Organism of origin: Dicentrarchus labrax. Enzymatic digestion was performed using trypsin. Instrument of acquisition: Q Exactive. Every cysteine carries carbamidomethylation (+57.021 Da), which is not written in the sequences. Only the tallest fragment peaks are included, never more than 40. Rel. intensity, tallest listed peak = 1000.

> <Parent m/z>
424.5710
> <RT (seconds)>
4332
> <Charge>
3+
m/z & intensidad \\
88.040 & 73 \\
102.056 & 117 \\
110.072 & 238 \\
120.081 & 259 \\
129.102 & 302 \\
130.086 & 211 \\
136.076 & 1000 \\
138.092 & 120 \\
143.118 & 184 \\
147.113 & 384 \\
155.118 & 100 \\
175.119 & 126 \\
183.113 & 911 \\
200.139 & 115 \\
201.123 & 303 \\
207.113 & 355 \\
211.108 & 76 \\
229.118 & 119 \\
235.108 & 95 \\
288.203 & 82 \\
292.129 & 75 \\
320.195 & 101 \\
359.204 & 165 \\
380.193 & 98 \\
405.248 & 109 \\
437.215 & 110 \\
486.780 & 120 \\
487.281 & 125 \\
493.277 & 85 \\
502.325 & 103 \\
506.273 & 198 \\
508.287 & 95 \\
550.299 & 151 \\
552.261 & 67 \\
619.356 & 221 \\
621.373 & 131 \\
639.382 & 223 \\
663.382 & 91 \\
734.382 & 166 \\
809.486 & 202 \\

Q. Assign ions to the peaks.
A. 102.056 -> a1 | 110.072 -> immonium H | 129.102 -> y1-18 | 130.086 -> y1-17 | 136.076 -> immonium Y | 147.113 -> y1 | 201.123 -> a2 | 207.113 -> int AY-28 | 211.108 -> b2-18 | 229.118 -> b2 | 235.108 -> int AY | 292.129 -> int AYG | 320.195 -> y5^2 | 380.193 -> int LHE | 405.248 -> y7^2 | 437.215 -> int GLHE | 486.780 -> y8^2 | 487.281 -> y8^2+i | 493.277 -> int LHEL | 502.325 -> y4 | 621.373 -> y5-18 | 639.382 -> y5 | 809.486 -> y7

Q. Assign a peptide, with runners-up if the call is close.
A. EVAYGLHELLK
P(correct): 0.99
Runners-up: nothing close

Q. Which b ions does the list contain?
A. b2.

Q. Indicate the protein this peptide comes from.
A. SEC7 domain-containing protein (A0A8C4EQ50), residues 1232 to 1242 (not unique: other genes encoding it, 5).

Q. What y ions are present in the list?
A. y1, y4, y5, y7 and y8.